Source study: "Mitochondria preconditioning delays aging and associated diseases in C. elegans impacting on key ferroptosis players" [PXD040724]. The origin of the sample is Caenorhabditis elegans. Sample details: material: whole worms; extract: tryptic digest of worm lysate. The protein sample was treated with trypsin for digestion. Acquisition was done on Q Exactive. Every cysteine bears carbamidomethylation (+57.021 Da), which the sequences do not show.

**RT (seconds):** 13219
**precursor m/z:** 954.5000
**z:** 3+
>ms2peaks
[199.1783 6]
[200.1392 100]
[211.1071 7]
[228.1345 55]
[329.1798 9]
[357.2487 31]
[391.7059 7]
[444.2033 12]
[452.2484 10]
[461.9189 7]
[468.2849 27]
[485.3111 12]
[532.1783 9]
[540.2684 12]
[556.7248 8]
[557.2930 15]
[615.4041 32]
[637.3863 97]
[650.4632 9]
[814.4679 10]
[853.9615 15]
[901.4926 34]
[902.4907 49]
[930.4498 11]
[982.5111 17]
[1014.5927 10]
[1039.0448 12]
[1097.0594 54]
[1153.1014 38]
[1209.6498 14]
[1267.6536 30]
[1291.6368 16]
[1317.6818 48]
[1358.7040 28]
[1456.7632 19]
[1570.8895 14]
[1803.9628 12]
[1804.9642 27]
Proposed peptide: NLTDLIDLCPHLVDDLLSTIDQPLK (prob. 99%)
PTMs: only the fixed ones; Molecular formula: C126H209N31O42S; Calculated mass: 2860.4892 Da; Mass error: -3.9 ppm; Intensity explained: 60%; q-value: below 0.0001; Source protein: F-actin-capping protein subunit beta (cap-2, P34686); Protein positions: 24-48; Taxon: Caenorhabditis elegans; Residues the ladder does not order: N1-L2, I6-D7, H11-L12, V13-L16, T19-D21, P23-K25
Peak annotations: {"a2": 200.1392, "b2-NH3": 211.1071, "b2": 228.1345, "b3": 329.1798, "y3": 357.2487, "b4": 444.2033, "y4-NH3": 468.2849, "y4": 485.3111, "b5-NH3": 540.2684, "b5": 557.2930, "y7": 814.4679, "y15^2": 853.9615, "y8": 901.4926, "y16^2": 902.4907, "y17^2": 982.5111, "y9": 1014.5927, "y18^2": 1039.0448, "y20^2": 1153.1014, "y21^2": 1209.6498, "y23^2": 1317.6818, "y13": 1456.7632, "y16": 1803.9628}